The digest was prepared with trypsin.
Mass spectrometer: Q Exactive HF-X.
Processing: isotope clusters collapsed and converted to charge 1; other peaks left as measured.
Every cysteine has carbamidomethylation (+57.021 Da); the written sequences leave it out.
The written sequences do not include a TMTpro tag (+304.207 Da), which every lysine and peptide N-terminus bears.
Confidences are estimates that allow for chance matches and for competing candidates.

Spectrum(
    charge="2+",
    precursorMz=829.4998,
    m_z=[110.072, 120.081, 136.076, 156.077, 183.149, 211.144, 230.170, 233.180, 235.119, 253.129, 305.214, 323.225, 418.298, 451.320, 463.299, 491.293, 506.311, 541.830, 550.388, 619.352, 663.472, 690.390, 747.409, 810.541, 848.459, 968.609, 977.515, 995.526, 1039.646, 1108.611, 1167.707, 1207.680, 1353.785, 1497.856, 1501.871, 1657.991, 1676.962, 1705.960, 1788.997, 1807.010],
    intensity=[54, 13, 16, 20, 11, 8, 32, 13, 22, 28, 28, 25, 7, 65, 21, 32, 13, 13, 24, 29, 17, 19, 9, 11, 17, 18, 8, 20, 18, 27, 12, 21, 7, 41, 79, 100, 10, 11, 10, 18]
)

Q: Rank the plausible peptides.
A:
1. WQAGTFLVK (prob. 0.99)

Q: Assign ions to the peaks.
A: 120.081 = imm. F, 305.214 = whole tag, 451.320 = y1, 463.299 = a1, 491.293 = b1, 550.388 = y2, 619.352 = b2, 663.472 = y3, 690.390 = b3, 747.409 = b4, 810.541 = y4, 848.459 = b5, 968.609 = y6, 977.515 = b6-H2O, 995.526 = b6, 1039.646 = y7, 1108.611 = b7, 1167.707 = y8, 1207.680 = b8, 1657.991 = parent

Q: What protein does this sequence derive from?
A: Laminin subunit alpha-2-like (LOC103060428, A0A9F2WHX4), residues 117 to 125.

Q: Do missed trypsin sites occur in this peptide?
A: None present.

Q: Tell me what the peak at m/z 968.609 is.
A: m/z 968.609 is due to y6, that is, the last 6 residues (GTFLVK), charge 1+.

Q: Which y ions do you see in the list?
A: y1, y2, y3, y4, y6, y7 and y8.